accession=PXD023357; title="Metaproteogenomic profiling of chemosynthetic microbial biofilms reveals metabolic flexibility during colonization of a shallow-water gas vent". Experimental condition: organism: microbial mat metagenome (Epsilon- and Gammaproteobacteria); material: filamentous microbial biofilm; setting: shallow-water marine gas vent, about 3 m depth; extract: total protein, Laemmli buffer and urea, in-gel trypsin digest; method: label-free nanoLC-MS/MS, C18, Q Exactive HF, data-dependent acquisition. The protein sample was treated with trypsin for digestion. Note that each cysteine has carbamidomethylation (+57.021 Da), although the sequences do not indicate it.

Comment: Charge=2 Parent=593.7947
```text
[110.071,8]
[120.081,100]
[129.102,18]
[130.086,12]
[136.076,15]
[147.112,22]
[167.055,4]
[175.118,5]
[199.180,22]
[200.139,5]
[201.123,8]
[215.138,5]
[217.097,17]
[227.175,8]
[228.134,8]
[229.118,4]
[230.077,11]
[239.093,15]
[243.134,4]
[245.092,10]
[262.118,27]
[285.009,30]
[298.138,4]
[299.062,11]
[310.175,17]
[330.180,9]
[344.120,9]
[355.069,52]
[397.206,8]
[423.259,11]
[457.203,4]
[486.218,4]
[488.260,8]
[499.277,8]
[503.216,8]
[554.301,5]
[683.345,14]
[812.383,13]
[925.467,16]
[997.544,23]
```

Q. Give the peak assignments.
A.
* 147.112 = y1 +K
* 310.175 = y2 +Y
* 423.259 = y3 +L
* 554.301 = y4 +M
* 683.345 = y5 +E
* 812.383 = y6 +E
* 925.467 = y7 +L
* 262.118 = b2 +FN
* 129.102 = y1-H2O
* 130.086 = y1-NH3
* 245.092 = b2-NH3
* 200.139 = int NL-CO
* 215.138 = int LE-CO
* 228.134 = int NL
* 243.134 = int LE
* 486.218 = int NLEE
* 503.216 = int LEEM
* 120.081 = imm(F)
* 136.076 = imm(Y)

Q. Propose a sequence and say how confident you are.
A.
* FNLEEMLYK - 99%

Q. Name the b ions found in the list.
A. b2.